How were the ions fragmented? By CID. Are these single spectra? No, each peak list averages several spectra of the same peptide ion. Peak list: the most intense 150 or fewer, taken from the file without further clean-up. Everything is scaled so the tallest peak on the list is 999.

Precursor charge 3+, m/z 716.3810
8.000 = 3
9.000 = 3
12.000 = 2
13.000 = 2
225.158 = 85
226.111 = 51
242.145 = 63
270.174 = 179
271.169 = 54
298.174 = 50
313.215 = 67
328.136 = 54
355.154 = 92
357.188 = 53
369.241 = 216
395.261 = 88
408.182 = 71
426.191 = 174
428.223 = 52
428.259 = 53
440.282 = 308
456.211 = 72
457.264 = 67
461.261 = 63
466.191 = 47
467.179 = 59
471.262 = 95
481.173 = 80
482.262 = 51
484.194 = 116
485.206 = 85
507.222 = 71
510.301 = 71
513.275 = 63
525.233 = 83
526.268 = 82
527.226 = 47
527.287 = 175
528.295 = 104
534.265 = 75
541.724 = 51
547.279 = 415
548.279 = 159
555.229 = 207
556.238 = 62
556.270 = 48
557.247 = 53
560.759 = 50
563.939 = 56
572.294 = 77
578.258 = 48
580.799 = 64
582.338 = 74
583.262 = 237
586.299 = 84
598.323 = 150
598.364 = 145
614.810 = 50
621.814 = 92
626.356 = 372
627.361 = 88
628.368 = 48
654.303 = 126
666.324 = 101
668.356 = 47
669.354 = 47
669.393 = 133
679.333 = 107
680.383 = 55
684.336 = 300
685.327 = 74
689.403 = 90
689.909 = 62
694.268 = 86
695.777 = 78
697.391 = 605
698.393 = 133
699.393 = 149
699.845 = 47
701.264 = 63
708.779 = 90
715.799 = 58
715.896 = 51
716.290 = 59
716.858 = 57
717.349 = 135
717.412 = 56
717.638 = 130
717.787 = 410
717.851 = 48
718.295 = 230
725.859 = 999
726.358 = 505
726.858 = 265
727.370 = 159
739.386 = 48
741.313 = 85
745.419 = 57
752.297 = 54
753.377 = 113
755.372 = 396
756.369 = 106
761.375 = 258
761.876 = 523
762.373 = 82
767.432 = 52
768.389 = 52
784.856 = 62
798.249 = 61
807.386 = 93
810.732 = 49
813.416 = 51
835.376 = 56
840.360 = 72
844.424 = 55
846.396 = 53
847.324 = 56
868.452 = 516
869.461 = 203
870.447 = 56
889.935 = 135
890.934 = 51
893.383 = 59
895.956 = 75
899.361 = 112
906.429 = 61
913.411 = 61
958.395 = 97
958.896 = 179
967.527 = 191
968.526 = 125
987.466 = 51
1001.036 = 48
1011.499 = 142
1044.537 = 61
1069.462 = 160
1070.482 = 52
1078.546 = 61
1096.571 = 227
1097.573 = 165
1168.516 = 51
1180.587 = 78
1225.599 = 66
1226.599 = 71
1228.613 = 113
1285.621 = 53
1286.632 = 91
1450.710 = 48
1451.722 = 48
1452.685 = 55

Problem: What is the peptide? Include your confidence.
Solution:
#1 GIVVAWAPQEEVLAHPAVGGF (confidence 99%)

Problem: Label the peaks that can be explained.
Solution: 226.111 (int(PQ)), 270.174 (b_3), 355.154 (int(PQE)), 357.188 (int(VAW)), 369.241 (b_4), 426.191 (int(APQE)), 428.223 (int(VAWA)), 440.282 (b_5), 484.194 (int(PQEE)), 547.279 (y_6), 548.279 (y_6 13C), 583.262 (int(PQEEV)), 598.364 (a_6), 626.356 (b_6), 627.361 (b_6 13C), 628.368 (b_6 13C2), 669.393 (a_7), 684.336 (y_7), 685.327 (y_7 13C), 697.391 (b_7), 698.393 (b_7 13C), 725.859 (y_14++), 726.358 (y_14++ 13C), 726.858 (y_14++ 13C2), 727.370 (y_14++ 13C3), 755.372 (y_8), 756.369 (y_8 13C), 761.375 (y_15++), 868.452 (y_9), 869.461 (y_9 13C), 889.935 (y_17++), 967.527 (y_10), 968.526 (y_10 13C), 1078.546 (y_11-H2O), 1096.571 (y_11), 1097.573 (y_11 13C), 1180.587 (b_11), 1225.599 (y_12), 1226.599 (y_12 13C), 1450.710 (y_14), 1451.722 (y_14 13C)

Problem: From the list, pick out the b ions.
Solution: b3, b4, b5, b6, b7 and b11.